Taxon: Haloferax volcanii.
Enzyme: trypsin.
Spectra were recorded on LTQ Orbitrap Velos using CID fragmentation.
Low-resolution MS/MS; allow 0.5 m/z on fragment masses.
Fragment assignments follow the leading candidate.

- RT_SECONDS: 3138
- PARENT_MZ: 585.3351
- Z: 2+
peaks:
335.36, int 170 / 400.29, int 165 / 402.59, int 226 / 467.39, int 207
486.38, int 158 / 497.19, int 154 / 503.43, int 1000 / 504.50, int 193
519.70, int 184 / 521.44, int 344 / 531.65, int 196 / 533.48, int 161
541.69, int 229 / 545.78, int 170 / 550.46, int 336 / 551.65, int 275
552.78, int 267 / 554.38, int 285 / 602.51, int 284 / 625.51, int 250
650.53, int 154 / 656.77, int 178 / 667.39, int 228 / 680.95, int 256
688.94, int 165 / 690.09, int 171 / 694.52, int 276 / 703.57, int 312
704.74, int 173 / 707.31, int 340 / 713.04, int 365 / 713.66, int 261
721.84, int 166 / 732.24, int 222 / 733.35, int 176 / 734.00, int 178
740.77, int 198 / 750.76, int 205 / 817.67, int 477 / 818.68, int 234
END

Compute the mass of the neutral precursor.
1168.656 Da, i.e. (m/z − 1.00728) × 2.

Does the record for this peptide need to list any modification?
Yes, cyclisation to pyroglutamate on the N-terminus.

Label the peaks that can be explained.
503.43 (y4), 602.51 (y5 +V), 703.57 (y6 +T), 817.67 (y7 +N), 467.39 (b4), 486.38 (y4-NH3), 335.36 (b3-H2O), 550.46 (b5-H2O), 504.50 (y4 13C), 704.74 (y6 13C), 818.68 (y7 13C)

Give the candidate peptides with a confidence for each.
[Gln->pyro-Glu]-QKLNTVTLNR (high)

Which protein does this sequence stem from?
ABC transporter substrate-binding protein (JK351_06255, A0A8T5C1Z5), residues 603 to 612 (not unique: other genes encoding it, 2).